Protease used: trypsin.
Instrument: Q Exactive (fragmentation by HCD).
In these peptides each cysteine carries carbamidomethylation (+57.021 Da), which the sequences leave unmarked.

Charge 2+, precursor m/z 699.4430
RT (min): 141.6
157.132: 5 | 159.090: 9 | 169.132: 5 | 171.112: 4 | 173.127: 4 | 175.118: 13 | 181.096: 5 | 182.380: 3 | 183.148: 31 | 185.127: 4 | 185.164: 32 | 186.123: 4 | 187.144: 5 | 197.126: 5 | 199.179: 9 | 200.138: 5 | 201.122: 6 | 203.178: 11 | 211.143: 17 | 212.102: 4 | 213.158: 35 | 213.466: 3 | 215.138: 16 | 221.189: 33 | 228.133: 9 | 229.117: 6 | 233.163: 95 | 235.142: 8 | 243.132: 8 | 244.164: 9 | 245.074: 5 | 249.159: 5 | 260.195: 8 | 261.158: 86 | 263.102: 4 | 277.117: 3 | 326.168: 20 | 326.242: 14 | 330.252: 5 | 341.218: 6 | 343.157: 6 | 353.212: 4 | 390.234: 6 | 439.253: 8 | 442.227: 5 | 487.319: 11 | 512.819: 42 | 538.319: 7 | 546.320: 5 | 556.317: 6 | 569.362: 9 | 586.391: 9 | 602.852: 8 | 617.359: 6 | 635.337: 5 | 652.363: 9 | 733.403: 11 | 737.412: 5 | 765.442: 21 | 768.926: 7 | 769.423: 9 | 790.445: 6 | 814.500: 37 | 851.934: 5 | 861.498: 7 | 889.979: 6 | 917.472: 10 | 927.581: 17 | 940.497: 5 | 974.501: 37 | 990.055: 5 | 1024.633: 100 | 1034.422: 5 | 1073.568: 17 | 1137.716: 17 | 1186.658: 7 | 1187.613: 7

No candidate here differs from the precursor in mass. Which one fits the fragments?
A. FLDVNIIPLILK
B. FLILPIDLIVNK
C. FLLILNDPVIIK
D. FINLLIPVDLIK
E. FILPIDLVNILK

The answer is E. Per candidate, the matched b and y ions number 4 for A, 8 for B, 7 for C, 4 for D and 10 for E.

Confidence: very high, 99%
Peaks accounted for: {"260.195": "y2", "487.319": "y4", "586.391": "y5", "814.500": "y7", "927.581": "y8", "1024.633": "y9", "512.819": "y9++", "1137.716": "y10", "569.362": "y10++", "261.158": "b2", "233.163": "a2", "183.148": "internal LP-CO", "185.164": "internal LV-CO", "200.138": "internal NI-CO", "201.122": "internal ID-CO", "211.143": "internal LP", "213.158": "internal LV", "228.133": "internal NI", "229.117": "internal ID", "326.168": "internal PID", "341.218": "internal NIL", "439.253": "internal LPID", "442.227": "internal DLVN", "538.319": "internal PIDLV", "652.363": "internal PIDLVN"}